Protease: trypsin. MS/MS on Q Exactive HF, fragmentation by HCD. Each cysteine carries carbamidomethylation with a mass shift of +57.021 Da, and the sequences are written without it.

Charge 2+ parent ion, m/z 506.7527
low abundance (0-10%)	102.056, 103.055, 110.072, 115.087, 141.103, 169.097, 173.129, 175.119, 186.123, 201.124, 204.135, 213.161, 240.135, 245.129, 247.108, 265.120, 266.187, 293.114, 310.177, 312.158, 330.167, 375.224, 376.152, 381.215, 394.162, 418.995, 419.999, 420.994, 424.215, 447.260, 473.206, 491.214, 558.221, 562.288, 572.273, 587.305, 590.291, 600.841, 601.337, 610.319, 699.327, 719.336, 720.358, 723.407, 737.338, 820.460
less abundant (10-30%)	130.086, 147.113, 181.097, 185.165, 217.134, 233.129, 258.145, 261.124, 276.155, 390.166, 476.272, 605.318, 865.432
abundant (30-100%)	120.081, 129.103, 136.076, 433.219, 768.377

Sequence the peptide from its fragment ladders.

The precursor ion (m/z 506.7527, charge 2+) has a neutral mass of 1011.491 Da.

Reading the y ions from the C-terminus, with water plus a proton (19.018) as the start:
y1 147.113: +128.095 = K
y2 276.155: +129.042 = E
y3 375.224: +99.069 = V
y4 476.272: +101.048 = T
y5 605.318: +129.046 = E
y6 768.377: +163.059 = Y
y7 865.432: +97.055 = P
Interval from the last y ion to the full peptide (MH+): 147.07 = F

The matched peptide is FPYETVEK, calculated mass 1011.491 Da.

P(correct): 99%
Marked peaks: 147.11 y1, 276.16 y2, 375.22 y3, 476.27 y4, 605.32 y5, 768.38 y6, 865.43 y7, 433.22 y7++, 245.13 b2, 129.10 y1-H2O, 130.09 y1-NH3, 258.15 y2-H2O, 587.31 y5-H2O, 424.22 y7-H2O++, 719.34 b6-H2O, 217.13 a2, 173.13 internal TV-CO, 201.12 internal TV, 233.13 internal PY-CO, 261.12 internal PY, 265.12 internal YE-CO, 293.11 internal YE, 312.16 internal ETV-H2O, 330.17 internal ETV, 376.15 internal YET-H2O, 390.17 internal PYE, 394.16 internal YET, 491.21 internal PYET, 102.06 imm E, 120.08 imm F, 136.08 imm Y